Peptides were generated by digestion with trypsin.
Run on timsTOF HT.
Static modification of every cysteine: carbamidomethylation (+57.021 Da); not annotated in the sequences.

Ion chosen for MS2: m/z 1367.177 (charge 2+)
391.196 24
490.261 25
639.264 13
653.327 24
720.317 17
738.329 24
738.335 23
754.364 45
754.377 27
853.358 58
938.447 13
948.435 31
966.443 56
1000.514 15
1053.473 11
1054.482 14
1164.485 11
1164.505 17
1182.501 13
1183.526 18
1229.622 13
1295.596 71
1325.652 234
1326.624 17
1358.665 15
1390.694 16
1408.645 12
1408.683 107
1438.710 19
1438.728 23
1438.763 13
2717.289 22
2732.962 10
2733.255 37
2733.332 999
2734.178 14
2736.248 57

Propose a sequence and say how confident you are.
SSTTDFVDISEIIPNNFVTYVTDR
Match probability: 0.99

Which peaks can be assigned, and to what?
{"391.196": "y3", "490.261": "y4", "653.327": "y5", "754.377": "y6", "1000.514": "y8", "1325.652": "y11", "1438.728": "y12", "1229.622": "y21++", "639.264": "b6", "738.329": "b7", "853.358": "b8", "966.443": "b9", "1053.473": "b10", "1182.501": "b11", "1295.596": "b12", "1408.683": "b13", "720.317": "b7-H2O", "948.435": "b9-H2O", "1164.505": "b11-H2O", "1390.694": "b13-H2O", "938.447": "a9", "1358.665": "parent-NH3++", "2733.332": "parent", "1054.482": "b10 iso1"}

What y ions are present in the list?
y3, y4, y5, y6, y8, y11, y12 and y21.

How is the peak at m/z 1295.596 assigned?
Identity of m/z 1295.596: b12 - the first 12 residues (SSTTDFVDISEI), charge 1+.

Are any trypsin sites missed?
Zero missed sites.

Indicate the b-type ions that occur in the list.
b6, b7, b8, b9, b10, b11, b12 and b13.